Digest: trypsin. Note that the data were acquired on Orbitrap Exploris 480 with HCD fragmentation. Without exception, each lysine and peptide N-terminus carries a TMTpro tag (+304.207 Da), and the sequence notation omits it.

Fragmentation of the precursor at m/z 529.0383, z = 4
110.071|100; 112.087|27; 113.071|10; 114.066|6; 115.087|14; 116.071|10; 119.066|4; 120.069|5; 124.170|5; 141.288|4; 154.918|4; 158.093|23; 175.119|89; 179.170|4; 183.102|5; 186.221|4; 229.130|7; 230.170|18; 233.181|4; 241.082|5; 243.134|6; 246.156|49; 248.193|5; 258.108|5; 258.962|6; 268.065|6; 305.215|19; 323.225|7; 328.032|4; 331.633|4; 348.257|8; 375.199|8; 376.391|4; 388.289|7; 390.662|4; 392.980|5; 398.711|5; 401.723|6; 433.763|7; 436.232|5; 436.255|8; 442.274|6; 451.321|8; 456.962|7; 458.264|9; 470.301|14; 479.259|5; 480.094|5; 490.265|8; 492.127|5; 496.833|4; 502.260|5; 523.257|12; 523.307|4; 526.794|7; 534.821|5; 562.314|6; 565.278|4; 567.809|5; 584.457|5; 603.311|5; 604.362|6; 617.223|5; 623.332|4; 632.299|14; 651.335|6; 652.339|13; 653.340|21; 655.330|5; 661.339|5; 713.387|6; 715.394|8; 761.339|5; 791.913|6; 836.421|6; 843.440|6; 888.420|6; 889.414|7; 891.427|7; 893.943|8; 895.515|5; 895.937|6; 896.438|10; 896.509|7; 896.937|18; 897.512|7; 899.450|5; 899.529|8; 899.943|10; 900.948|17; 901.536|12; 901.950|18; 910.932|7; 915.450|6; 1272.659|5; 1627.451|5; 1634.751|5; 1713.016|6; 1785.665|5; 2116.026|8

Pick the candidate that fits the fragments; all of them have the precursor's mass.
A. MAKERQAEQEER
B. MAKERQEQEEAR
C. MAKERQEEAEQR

B, which is MAKERQEQEEAR. Number of matched b and y ions: 7 for A, 10 for B and 8 for C.

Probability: 99%
Annotation: 175.12 y1+, 246.16 y2+, 112.09 immonium R-NH3, 158.09 y1-NH3+, 305.22 cleaved tag, 632.30 y5+, 470.30 b3++, 523.26 y8++, 375.20 y3+, 436.26 b1+, 229.13 y2-NH3+, 604.36 b5-NH3++, 534.82 b4++, 761.34 y6+, 623.33 b10+++